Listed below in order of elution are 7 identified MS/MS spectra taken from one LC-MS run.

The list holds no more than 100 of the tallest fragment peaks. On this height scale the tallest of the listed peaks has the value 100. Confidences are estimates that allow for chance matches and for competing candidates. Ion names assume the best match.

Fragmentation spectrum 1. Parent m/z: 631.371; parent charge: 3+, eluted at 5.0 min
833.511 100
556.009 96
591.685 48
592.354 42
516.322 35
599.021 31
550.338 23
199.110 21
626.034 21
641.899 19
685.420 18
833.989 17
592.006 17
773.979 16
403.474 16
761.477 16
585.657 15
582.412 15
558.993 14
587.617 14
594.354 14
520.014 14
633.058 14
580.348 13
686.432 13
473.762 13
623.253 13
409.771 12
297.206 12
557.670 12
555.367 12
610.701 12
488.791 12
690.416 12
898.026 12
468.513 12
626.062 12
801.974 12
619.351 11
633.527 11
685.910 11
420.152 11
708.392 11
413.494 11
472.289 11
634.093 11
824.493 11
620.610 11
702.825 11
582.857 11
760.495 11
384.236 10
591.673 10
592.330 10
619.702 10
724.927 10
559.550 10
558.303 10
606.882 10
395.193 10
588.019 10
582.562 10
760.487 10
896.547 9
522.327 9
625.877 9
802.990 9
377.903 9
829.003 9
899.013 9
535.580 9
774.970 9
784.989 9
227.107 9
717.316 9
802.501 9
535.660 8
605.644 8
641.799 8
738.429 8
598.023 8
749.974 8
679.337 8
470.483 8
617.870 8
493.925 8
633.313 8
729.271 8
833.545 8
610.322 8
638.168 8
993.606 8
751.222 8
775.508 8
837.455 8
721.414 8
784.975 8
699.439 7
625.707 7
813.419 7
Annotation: 199.110 (a(2)), 227.107 (b(2)), 395.193 (b(4)), 473.762 (b(10)^2), 522.327 (y(10)^2), 556.009 (y(17)^3), 599.021 (y(18)^3), 610.322 (b(6)), 625.707 (precursor-17^3), 641.899 (y(13)^2), 685.420 (y(14)^2), 690.416 (y(7)), 784.975 (y(16)^2), 801.974 (b(16)^2), 824.493 (y(17)-18^2), 833.511 (y(17)^2), 898.026 (y(18)^2)
Top candidate: PEPAKSAPAPKKGSKKAVT, confident, 99%
PTMs: none; Theoretical neutral mass: 1891.0891 Da; Bonds covered: 10 of 18; Residues whose order the peaks leave open: A7-A9, G13-K16, A17-T19

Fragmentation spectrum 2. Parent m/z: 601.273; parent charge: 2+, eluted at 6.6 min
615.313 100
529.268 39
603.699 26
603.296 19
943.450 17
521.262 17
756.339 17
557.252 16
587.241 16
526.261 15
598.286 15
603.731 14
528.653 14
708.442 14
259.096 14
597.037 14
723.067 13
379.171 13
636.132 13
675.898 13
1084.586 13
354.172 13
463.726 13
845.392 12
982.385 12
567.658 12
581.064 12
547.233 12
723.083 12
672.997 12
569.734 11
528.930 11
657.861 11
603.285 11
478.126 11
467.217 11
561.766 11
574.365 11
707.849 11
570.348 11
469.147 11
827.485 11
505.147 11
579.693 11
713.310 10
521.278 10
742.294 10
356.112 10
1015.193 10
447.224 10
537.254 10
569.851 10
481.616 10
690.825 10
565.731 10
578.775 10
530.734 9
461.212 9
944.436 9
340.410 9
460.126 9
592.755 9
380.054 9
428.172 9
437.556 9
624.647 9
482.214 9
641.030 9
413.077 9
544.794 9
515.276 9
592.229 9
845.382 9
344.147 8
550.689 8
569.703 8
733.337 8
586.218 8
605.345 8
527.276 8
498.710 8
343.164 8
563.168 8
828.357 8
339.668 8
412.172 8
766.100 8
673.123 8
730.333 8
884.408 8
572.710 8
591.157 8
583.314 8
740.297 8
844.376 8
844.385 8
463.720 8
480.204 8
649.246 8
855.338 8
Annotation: 259.096 (b(2)), 447.224 (y(4)), 463.720 (y(9)-17^2), 587.241 (b(5)), 592.755 (precursor-17^2), 598.286 (y(6)-17), 615.313 (y(6)), 713.310 (y(7)-17), 730.333 (y(7)), 844.376 (y(8)), 943.450 (y(9))
Top candidate: EEVNDPAKNDA, confident, 99%
PTMs: none; Theoretical neutral mass: 1200.5259 Da; Bonds covered: 5 of 10; Protein's organism: Mus musculus; Residues whose order the peaks leave open: P6-A7, K8-A11

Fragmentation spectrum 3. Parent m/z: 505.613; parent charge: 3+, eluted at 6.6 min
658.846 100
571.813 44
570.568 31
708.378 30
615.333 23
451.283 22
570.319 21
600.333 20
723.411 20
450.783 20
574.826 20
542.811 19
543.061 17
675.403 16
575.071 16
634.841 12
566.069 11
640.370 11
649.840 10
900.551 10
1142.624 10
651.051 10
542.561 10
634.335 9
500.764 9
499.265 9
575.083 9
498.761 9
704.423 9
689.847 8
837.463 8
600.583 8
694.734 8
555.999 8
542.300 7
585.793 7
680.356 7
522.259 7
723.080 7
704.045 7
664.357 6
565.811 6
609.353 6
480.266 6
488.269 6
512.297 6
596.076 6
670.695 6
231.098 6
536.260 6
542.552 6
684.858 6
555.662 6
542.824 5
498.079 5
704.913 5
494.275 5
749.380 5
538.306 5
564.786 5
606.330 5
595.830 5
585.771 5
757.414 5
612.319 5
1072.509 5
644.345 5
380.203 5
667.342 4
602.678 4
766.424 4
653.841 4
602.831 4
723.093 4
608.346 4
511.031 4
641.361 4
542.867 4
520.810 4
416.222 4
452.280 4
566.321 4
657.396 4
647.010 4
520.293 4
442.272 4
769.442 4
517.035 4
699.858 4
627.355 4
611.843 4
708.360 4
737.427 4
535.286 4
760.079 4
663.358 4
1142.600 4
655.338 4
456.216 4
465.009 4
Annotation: 571.813 (y(10)^2), 585.793 (b(11)^2), 606.330 (y(11)-18^2), 615.333 (y(11)^2), 649.840 (y(12)-18^2), 658.846 (y(12)^2), 684.858 (b(13)^2), 699.858 (y(13)-17^2), 708.378 (y(13)^2), 1142.624 (y(10))
Top candidate: VVSSPDKDRGEVVK, probable, 90%
PTMs: none; Theoretical neutral mass: 1513.8100 Da; Bonds covered: 6 of 13; Protein's organism: Mus musculus; Residues whose order the peaks leave open: P5-E11

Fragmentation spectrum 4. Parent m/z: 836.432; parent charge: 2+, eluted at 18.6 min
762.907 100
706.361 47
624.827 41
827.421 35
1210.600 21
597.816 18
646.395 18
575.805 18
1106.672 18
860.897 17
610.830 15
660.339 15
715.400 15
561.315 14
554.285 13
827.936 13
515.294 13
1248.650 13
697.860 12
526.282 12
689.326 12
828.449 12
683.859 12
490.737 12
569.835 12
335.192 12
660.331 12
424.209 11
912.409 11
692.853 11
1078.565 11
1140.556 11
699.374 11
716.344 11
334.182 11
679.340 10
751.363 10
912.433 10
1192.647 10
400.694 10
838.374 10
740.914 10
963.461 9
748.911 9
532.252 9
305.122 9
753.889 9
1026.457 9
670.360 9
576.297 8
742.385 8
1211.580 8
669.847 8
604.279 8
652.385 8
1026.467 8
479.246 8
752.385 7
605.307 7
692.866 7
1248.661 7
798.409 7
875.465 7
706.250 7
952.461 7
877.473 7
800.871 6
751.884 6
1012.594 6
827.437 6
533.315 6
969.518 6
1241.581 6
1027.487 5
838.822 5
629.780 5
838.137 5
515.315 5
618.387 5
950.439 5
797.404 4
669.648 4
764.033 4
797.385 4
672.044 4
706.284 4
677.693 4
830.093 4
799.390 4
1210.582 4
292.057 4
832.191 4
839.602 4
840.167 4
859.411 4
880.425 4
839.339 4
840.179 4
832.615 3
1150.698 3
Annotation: 334.182 (b(3)), 424.209 (y(3)), 515.294 (b(5)-18), 533.315 (b(5)), 624.827 (b(11)^2), 646.395 (b(6)), 660.339 (y(5)), 669.847 (y(11)^2), 697.860 (b(12)-17^2), 706.361 (b(12)^2), 753.889 (b(13)-18^2), 762.907 (b(13)^2), 797.385 (y(6)), 827.421 (precursor-18^2), 875.465 (b(8)), 912.433 (y(7)), 1026.467 (y(8)), 1210.582 (y(10)), 1248.650 (b(11))
Top candidate: AVYKALNDHHVYLE, confident, 99%
PTMs: none; Theoretical neutral mass: 1670.8417 Da; Bonds covered: 10 of 13; Protein's organism: Mus musculus; Residues whose order the peaks leave open: A1-Y3, H10-V11

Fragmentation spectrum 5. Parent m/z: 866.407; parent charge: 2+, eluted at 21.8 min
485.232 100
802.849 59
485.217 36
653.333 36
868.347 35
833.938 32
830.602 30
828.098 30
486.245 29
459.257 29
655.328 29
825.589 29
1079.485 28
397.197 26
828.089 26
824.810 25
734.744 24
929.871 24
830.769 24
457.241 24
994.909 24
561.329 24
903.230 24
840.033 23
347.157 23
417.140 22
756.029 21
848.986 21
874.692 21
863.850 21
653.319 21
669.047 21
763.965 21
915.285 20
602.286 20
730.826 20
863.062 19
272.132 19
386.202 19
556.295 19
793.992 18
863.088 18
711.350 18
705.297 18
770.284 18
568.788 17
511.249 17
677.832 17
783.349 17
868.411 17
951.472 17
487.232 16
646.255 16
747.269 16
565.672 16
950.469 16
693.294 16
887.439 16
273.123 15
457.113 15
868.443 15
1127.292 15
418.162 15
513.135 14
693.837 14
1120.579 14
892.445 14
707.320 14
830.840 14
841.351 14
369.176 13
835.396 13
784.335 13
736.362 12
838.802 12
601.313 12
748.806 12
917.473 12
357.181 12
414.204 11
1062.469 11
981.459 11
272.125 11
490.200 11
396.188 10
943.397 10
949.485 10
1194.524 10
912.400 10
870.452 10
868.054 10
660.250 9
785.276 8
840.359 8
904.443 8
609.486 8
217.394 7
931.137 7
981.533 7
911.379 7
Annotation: 272.125 (b(3)), 386.202 (a(5)), 396.188 (b(5)-18), 414.204 (b(5)), 457.241 (a(6)), 485.232 (b(6)), 653.319 (b(8)), 783.349 (y(7)), 840.359 (y(8)), 892.445 (b(11)), 911.379 (y(9)), 949.485 (b(12)), 1062.469 (y(11)-17), 1079.485 (y(11))
Top candidate: AEAAAAPAPAAGPGQM(ox)SFT, probable, 85% / none of these, unlikely, 15%
PTMs: oxidation on M16; Theoretical neutral mass: 1730.7934 Da; Bonds covered: 7 of 18; Protein's organism: Mus musculus; Residues whose order the peaks leave open: A1-A3, P7-A8, P9-A10, P13-T19

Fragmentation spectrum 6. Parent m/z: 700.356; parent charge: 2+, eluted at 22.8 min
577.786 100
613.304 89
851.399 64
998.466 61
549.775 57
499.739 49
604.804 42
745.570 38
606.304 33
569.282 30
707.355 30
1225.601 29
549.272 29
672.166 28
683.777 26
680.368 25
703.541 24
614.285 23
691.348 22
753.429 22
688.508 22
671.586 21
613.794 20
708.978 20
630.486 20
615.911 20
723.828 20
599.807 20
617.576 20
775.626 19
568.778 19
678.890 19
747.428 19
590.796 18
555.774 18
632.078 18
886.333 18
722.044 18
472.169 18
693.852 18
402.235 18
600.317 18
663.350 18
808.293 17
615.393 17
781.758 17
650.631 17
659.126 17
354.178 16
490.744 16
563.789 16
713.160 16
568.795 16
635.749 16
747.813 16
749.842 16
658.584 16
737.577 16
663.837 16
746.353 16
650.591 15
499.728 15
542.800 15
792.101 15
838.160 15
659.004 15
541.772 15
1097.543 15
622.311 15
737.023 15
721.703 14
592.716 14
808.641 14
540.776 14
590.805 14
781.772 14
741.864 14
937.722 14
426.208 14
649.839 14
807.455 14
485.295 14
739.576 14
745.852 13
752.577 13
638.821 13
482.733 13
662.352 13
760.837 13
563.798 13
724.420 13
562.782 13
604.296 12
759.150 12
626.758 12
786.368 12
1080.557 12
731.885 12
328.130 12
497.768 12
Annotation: 354.178 (b(8)^2), 402.235 (y(5)), 426.208 (b(10)^2), 499.739 (b(11)^2), 549.272 (b(12)^2), 568.778 (b(13)-18^2), 577.786 (b(13)^2), 604.296 (b(14)-18^2), 606.304 (b(7)), 613.304 (b(14)^2), 691.348 (precursor-18^2), 707.355 (b(8)), 851.399 (b(10)), 998.466 (b(11)), 1097.543 (b(12)), 1225.601 (b(14))
Top candidate: SHAAPAATSGFVGAVG, probable, 90%
PTMs: none; Theoretical neutral mass: 1398.6892 Da; Bonds covered: 7 of 15; Protein's organism: Mus musculus; Residues whose order the peaks leave open: S1-A7, S9-G10, V15-G16

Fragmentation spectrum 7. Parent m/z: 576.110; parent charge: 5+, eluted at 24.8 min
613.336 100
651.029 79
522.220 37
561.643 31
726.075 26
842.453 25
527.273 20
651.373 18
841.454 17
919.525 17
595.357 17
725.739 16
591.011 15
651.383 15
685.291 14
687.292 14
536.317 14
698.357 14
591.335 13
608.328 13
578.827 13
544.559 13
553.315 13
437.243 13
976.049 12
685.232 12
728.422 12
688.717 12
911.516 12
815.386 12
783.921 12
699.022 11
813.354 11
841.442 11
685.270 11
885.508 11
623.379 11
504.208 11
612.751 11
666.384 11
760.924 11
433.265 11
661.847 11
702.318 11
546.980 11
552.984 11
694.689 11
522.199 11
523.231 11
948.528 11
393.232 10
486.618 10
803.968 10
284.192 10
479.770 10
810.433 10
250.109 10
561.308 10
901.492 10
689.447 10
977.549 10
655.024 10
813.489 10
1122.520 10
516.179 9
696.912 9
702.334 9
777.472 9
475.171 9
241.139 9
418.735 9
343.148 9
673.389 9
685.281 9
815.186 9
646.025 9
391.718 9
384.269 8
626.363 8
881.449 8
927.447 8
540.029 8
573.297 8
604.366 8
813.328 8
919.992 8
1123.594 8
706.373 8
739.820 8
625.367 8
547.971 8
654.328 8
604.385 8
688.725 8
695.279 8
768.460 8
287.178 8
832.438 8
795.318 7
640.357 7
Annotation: 343.148 (b(5)^2), 393.232 (y(6)^2), 504.208 (b(4)-18), 522.220 (b(4)), 561.308 (y(14)^3), 578.827 (y(9)^2), 613.336 (y(16)^3), 651.029 (y(17)^3), 654.328 (internal-PRNASQ), 685.281 (b(5)), 688.725 (y(18)^3), 706.373 (y(12)-17^2), 783.921 (y(13)-18^2), 795.318 (b(6)-18), 813.354 (b(6)), 832.438 (y(14)-18^2), 841.454 (y(14)^2), 976.049 (y(17)^2)
Top candidate: KDDYYQILGVPRNASQKDIKKAYY, probable, 90%
PTMs: none; Theoretical neutral mass: 2875.4868 Da; Bonds covered: 8 of 23; Protein's organism: Mus musculus; Residues whose order the peaks leave open: K1-Y4, G9-V10, P11-S15, Q16-D18, I19-Y24

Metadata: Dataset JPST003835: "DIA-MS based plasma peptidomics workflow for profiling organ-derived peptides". Derived from Mus musculus. Experimental condition: material: liver; extract: endogenous peptide extract. No protease was used to prepare these peptides. MS used: timsTOF HT.